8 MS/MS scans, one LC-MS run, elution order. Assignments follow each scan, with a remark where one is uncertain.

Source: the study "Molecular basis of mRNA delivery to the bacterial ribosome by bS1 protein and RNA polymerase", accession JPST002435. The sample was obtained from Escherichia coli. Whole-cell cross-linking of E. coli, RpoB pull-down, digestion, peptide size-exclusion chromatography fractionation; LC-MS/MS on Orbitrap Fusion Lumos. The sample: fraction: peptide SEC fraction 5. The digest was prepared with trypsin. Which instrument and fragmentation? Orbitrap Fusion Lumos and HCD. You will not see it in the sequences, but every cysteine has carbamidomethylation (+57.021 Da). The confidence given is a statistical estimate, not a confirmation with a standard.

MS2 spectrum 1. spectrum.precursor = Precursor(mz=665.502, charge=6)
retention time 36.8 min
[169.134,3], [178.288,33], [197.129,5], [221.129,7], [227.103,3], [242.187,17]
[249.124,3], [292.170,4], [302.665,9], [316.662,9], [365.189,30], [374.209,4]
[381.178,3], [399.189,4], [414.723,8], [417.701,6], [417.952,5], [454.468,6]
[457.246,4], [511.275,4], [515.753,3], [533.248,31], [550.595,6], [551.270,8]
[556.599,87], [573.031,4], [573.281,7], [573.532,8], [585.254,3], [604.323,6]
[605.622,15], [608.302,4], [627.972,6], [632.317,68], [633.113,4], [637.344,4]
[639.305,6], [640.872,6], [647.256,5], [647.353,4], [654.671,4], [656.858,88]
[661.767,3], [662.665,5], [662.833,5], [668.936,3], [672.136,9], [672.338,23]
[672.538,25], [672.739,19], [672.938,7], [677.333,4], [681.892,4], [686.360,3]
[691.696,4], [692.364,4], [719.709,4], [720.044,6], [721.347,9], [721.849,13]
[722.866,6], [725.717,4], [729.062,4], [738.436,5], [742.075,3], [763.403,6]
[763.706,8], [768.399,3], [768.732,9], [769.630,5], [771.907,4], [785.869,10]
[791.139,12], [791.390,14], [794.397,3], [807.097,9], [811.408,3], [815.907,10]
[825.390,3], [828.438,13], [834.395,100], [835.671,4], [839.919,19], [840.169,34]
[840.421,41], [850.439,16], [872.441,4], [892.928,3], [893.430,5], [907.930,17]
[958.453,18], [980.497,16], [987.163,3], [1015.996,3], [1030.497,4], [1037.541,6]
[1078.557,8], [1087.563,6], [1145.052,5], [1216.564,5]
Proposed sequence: DRFNVPVSDADIEKLPYITFPEGSE[Methyl]EHTYLHAQR
Certainty: doubtful, 20%
Close rivals: DRFNVPVSDADIEKLPYITFPEGSEE[Methyl]HTYLHAQR - doubtful, 20%; another sequence or form - tentative, 60%
Too few site-determining ions to place the modification firmly.
Matched peaks, taking the likeliest candidate: y4 (511.28) | y12(2+) (721.35) | y13(2+) (785.87) | y14(2+) (834.40) | y14(3+) (556.60) | y15(2+) (907.93) | y15(3+) (605.62) | y16(2+) (958.45) | y16(3+) (639.31) | y19(2+) (1145.05) | y19(3+) (763.71) | b4 (533.25) | b5 (632.32) | b5(2+) (316.66) | b6(2+) (365.19) | b7 (828.44) | b7(2+) (414.72) | b9 (1030.50) | b9(2+) (515.75) | b10(2+) (551.27) | b11 (1216.56) | b15(2+) (850.44) | b17(2+) (980.50) | b18(3+) (691.70) | b19(2+) (1087.56) | y14-H2O(2+) (825.39) | b7-NH3 (811.41) | b19-H2O(2+) (1078.56) | a5 (604.32) | precursor-NH3(6+) (662.67) | internal-VP-CO (169.13) | internal-VP (197.13) | internal-TF-CO (221.13) | internal-PE (227.10) | internal-KL (242.19) | internal-TF (249.12) | internal-LPY (374.21) | internal-PVSD (399.19) | internal-PVSDAD (585.25) | precursor-NH3(6+) M+1 (662.83) | y12(2+) M+1 (721.85)

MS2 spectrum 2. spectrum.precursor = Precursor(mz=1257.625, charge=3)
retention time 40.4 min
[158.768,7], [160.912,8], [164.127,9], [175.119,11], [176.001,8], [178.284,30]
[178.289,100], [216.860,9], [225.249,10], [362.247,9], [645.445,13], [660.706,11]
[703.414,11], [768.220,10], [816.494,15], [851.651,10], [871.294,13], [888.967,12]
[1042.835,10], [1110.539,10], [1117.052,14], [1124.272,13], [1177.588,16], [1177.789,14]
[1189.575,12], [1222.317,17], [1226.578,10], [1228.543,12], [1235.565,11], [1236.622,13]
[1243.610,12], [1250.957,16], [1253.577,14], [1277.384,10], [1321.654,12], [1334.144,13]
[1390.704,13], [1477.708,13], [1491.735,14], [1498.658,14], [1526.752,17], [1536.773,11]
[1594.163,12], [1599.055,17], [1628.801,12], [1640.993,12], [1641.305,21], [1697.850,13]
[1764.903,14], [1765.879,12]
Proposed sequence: HTHLDIATITGGVAYMNHAEVFSENQDIVVATTGR with an M+3 precursor
Certainty: doubtful, 35%
Close rivals: HTHLDIATITGGVAYMN[Deamidated]HAEVFSENQDIVVATTGR with an M+2 precursor - doubtful, 20%; another sequence or form - tentative, 45%
A deamidated peptide is hard to tell from a heavier isotope of the unmodified one.
Matched peaks, taking the likeliest candidate: y1 (175.12) | y7 (703.41) | y8 (816.49) | y14 (1536.77) | y16 (1764.90) | y22(2+) (1226.58) | precursor-NH3(3+) (1250.96)

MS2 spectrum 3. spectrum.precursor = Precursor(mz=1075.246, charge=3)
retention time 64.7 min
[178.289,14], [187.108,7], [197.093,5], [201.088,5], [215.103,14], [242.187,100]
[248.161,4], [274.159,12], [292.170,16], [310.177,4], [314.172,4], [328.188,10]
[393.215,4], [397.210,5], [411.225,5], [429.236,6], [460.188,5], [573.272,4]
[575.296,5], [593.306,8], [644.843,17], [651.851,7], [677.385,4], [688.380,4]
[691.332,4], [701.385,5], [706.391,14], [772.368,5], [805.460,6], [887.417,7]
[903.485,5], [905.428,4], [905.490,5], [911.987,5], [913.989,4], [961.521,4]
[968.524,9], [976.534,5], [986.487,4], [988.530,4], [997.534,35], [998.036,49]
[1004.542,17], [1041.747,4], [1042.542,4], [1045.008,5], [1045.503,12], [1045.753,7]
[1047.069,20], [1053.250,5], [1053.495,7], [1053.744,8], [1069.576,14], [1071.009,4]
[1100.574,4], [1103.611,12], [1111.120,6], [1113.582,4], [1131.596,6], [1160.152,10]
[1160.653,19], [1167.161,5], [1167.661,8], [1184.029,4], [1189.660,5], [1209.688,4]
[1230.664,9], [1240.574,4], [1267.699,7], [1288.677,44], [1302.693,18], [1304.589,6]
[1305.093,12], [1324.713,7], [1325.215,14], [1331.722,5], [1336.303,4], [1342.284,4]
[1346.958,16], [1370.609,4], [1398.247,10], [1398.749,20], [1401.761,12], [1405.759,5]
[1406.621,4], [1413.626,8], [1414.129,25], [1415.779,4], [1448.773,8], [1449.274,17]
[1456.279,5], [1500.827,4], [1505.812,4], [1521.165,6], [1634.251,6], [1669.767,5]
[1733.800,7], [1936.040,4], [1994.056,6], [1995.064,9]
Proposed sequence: E[Methyl]ALTFDDVLLVPAHSTVLPNTADLSTQLTK
Certainty: fairly confident, 85%
Close rivals: another sequence or form - doubtful, 15%
PTMs: methylation on E1
Share of listed intensity explained: 49%
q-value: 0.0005
From protein: Inosine-5'-monophosphate dehydrogenase (guaB, P0ADG8)
Order taken from the database: E1-A2, P12-A13, H14-T16, P19-T21, D23-L24, S25-L28, T29-K30
Matched peaks: y2 (248.16) | y6 (677.39) | y8 (905.49) | y9 (976.53) | y12 (1288.68) | y12(2+) (644.84) | y13 (1401.76) | y13(2+) (701.39) | y14 (1500.83) | y19 (1994.06) | y19(2+) (997.53) | y20(2+) (1047.07) | y21(2+) (1103.61) | y22(2+) (1160.15) | y23(2+) (1209.69) | y25(2+) (1324.71) | y26(2+) (1398.25) | y27(2+) (1448.77) | b2 (215.10) | b3 (328.19) | b4 (429.24) | b6 (691.33) | b8 (905.43) | b10 (1131.60) | b11 (1230.66) | b13 (1398.75) | b17(2+) (911.99) | b18 (1936.04) | b18(2+) (968.52) | y19-H2O(2+) (988.53) | b2-H2O (197.09) | b3-H2O (310.18) | b4-H2O (411.23) | b8-H2O (887.42) | b10-H2O (1113.58) | a2 (187.11) | precursor-NH3(3+) (1069.58) | internal-PAHSTV (593.31) | y19(2+) M+1 (998.04) | y22(2+) M+1 (1160.65) | y25(2+) M+1 (1325.22) | y27(2+) M+1 (1449.27) | y19 M+1 (1995.06)

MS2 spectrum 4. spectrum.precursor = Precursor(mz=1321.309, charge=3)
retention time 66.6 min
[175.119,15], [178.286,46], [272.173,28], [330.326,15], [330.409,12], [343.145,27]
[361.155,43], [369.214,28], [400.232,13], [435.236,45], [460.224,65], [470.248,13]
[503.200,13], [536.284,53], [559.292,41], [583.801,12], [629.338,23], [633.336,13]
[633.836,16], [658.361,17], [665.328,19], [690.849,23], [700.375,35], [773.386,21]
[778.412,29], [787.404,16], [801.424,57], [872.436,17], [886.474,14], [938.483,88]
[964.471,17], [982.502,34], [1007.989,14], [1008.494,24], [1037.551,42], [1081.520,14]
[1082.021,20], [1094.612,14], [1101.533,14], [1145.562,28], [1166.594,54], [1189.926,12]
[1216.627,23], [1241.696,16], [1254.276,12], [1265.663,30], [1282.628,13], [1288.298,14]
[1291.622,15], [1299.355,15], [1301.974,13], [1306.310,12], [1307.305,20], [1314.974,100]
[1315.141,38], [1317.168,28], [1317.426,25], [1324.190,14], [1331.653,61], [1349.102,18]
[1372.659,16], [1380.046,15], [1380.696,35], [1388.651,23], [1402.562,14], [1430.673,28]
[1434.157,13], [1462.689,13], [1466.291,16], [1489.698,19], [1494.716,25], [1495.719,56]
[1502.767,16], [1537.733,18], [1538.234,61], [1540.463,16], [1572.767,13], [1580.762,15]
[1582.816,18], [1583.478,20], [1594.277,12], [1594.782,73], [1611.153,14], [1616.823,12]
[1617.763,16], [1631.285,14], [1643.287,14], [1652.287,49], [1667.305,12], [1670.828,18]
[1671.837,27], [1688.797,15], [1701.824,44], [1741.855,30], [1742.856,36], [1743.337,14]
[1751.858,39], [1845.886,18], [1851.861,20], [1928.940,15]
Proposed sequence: VTCVVVDISKDDP[Oxidation]EVQFSWFVDDVEVHTAQTQPR
Certainty: leaning, 70%
Close rivals: another sequence or form - doubtful, 30%
Matched peaks: y1 (175.12) | y2 (272.17) | y3 (400.23) | y5 (629.34) | y6 (700.38) | y7 (801.42) | y8 (938.48) | y9 (1037.55) | y10 (1166.59) | y10(2+) (583.80) | y11 (1265.66) | y11(2+) (633.34) | y12 (1380.70) | y12(2+) (690.85) | y13 (1495.72) | y14 (1594.78) | y15 (1741.86) | y16(2+) (964.47) | y17(2+) (1007.99) | y18(2+) (1081.52) | y19(2+) (1145.56) | y30(2+) (1751.86) | b3 (361.16) | b4 (460.22) | b5 (559.29) | b6 (658.36) | b7 (773.39) | b8 (886.47) | b11 (1216.63) | b12 (1331.65) | b22(2+) (1291.62) | b32(2+) (1845.89) | y30-H2O(2+) (1742.86) | y30-NH3(2+) (1743.34) | b3-H2O (343.15) | y11(2+) M+1 (633.84) | y17(2+) M+1 (1008.49) | y18(2+) M+1 (1082.02)

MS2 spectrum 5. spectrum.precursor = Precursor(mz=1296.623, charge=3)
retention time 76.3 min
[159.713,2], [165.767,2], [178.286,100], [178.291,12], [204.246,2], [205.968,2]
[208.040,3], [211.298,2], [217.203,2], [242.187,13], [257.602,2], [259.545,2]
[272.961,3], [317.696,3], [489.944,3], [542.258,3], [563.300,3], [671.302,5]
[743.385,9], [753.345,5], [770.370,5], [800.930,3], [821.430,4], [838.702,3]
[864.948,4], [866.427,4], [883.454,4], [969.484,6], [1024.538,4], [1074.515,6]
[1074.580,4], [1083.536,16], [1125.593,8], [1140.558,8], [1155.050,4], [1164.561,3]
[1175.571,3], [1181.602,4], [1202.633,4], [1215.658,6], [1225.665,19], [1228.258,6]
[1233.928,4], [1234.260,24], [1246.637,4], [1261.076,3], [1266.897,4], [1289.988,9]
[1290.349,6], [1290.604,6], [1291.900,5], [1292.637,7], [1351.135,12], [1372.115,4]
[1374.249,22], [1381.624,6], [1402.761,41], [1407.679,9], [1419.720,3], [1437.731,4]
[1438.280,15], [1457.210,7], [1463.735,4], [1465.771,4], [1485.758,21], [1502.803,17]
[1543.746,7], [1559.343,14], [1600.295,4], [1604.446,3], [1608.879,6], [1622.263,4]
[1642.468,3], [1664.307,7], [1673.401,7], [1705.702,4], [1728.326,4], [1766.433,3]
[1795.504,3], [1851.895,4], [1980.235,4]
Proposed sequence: DAFVQGEDIVLSE[Methyl]E[Methyl]NEFPTQVGDASGTPHLSVGCVR
Certainty: doubtful, 30%
Close rivals: another sequence or form - leaning, 70%
Matched peaks: y9 (1024.54) | y10 (1125.59) | y10(2+) (563.30) | y19(2+) (969.48) | y22(2+) (1164.56) | y25(2+) (1351.14) | y26(2+) (1407.68) | y27(2+) (1457.21) | y31(2+) (1664.31) | y32(2+) (1728.33) | b10 (1074.52) | precursor-H2O(3+) (1290.60)

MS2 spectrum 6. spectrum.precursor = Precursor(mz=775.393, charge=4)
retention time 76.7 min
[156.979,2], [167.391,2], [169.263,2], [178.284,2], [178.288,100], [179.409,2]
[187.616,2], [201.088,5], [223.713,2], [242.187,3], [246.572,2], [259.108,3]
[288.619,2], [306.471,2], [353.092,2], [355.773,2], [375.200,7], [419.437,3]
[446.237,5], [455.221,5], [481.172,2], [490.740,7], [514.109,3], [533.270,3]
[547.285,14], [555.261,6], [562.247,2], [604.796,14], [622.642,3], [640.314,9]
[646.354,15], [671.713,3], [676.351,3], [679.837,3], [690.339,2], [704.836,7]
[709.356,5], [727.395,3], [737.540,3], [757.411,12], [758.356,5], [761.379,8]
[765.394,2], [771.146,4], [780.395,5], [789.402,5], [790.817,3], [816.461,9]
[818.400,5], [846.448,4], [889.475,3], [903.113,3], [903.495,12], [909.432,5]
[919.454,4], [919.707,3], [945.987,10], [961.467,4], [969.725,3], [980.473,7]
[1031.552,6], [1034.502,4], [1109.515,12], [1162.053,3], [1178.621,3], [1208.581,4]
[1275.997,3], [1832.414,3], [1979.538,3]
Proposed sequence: HEIISEAEAEVAEIQE[Methyl]QFQSGLVTAGE[Methyl]R
Certainty: leaning, 80%
Close rivals: another sequence or form - doubtful, 20%
Matched peaks: y3 (375.20) | y4 (446.24) | y5 (547.29) | y6 (646.35) | y8 (816.46) | y9 (903.50) | y10 (1031.55) | y11 (1178.62) | y14(2+) (789.40) | y17(2+) (945.99) | b6 (709.36) | b7 (780.40) | b8 (909.43) | b8(2+) (455.22) | b9 (980.47) | b9(2+) (490.74) | b10 (1109.52) | b10(2+) (555.26) | b11 (1208.58) | b11(2+) (604.80) | b12(2+) (640.31) | b13(2+) (704.84) | b14(2+) (761.38) | b18(2+) (1034.50) | b21-NH3(2+) (1162.05) | internal-EA (201.09)

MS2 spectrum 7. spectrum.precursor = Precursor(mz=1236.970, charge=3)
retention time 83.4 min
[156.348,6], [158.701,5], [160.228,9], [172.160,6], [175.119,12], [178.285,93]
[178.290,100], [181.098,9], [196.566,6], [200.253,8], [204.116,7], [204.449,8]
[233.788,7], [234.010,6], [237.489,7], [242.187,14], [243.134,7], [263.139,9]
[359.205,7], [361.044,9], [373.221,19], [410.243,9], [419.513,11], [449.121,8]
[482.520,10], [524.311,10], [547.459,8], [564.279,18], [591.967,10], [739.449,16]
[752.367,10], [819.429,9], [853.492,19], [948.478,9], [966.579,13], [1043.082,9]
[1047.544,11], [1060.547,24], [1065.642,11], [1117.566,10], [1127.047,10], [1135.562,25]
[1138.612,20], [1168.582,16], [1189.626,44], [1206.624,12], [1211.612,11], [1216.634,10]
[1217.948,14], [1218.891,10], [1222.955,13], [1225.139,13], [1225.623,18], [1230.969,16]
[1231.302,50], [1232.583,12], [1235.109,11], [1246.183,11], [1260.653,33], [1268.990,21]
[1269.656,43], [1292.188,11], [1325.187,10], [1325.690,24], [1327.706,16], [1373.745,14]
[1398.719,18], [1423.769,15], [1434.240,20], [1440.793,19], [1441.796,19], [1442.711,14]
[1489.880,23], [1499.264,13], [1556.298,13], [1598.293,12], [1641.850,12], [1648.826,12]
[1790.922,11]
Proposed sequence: KASQNAIEAFGPLLPEFLGGSADLAPSNLTLWSGSK plus a sodium ion in place of a proton (+21.982 Da), site not determined
Certainty: tentative, 40%
Close rivals: another sequence or form - tentative, 60%
Matched peaks: y5 (564.28) | y11 (1189.63) | y12 (1260.65) | y13 (1373.75) | y19(2+) (948.48) | y26(2+) (1325.19) | y27(2+) (1398.72) | y28(2+) (1434.24) | y35(2+) (1790.92) | b10 (1060.55) | b11 (1117.57) | b13 (1327.71) | b14 (1440.79) | b23(2+) (1168.58) | b24(2+) (1225.14) | b14-NH3 (1423.77) | precursor-H2O(3+) (1230.97) | precursor-NH3(3+) (1231.30) | y26(2+) M+1 (1325.69) | b14 M+1 (1441.80)

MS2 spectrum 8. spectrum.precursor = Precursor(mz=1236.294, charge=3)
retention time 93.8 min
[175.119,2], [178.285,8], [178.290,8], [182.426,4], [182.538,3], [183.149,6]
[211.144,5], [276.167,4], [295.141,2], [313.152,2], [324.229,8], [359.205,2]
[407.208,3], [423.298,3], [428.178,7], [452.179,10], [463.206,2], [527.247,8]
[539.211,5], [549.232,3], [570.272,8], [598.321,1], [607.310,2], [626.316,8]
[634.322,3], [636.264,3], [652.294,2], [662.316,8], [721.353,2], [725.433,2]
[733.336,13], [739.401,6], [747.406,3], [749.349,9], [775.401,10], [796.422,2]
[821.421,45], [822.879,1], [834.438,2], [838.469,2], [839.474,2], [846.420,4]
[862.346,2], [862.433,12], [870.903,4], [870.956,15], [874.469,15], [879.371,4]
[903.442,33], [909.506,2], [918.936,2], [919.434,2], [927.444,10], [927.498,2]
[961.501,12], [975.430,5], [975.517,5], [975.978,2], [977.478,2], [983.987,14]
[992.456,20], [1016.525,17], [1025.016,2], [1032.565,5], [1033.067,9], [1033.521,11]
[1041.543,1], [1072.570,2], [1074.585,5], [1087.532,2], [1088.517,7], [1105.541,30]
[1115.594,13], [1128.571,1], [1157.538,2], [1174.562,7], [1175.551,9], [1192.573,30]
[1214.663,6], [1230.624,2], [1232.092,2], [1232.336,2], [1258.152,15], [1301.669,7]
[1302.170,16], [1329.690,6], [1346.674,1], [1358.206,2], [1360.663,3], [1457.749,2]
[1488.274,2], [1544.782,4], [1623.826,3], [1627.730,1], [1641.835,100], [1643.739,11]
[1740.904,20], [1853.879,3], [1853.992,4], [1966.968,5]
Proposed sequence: ALMM[Oxidation]STNNILSPAN[Ammonia-loss]GEPIIVPSQDVVLGLYYMTR
Certainty: tentative, 45%
Close rivals: ALM[Oxidation]MSTNNILSPAN[Ammonia-loss]GEPIIVPSQDVVLGLYYMTR - doubtful, 30%; another sequence or form - doubtful, 25%
Too few site-determining ions to place the modification firmly.
Matched peaks, taking the likeliest candidate: y1 (175.12) | y2 (276.17) | y3 (407.21) | y4 (570.27) | y5 (733.34) | y6 (846.42) | y7 (903.44) | y8 (1016.53) | y9 (1115.59) | y10 (1214.66) | y11 (1329.69) | y12 (1457.75) | y13 (1544.78) | y14 (1641.84) | y14(2+) (821.42) | y15 (1740.90) | y15(2+) (870.96) | y16 (1853.99) | y16(2+) (927.50) | y18(2+) (1032.57) | y23(2+) (1258.15) | y24(2+) (1301.67) | y25(2+) (1358.21) | b4 (463.21) | b8 (879.37) | b9 (992.46) | b10 (1105.54) | b11 (1192.57) | b13 (1360.66) | b16 (1643.74) | b18 (1853.88) | b19 (1966.97) | y14-H2O (1623.83) | y17-NH3(2+) (975.52) | b8-NH3 (862.35) | b9-NH3 (975.43) | b10-CH4SO (1041.54) | b10-H2O (1087.53) | b10-NH3 (1088.52) | b11-CH4SO (1128.57) | b11-H2O (1174.56) | b11-NH3 (1175.55) | precursor-NH3(3+) (1230.62) | internal-PI-CO (183.15) | internal-PI (211.14) | internal-PSQ-H2O (295.14) | internal-PSQ (313.15) | internal-PII (324.23) | internal-PIIV (423.30) | internal-PSQD (428.18) | internal-PAN[Ammonia-loss]GE (452.18) | internal-PSQDV (527.25) | internal-PAN[Ammonia-loss]GEP (549.23) | internal-PSQDVV (626.32) | y18(2+) M+1 (1033.07) | y24(2+) M+1 (1302.17)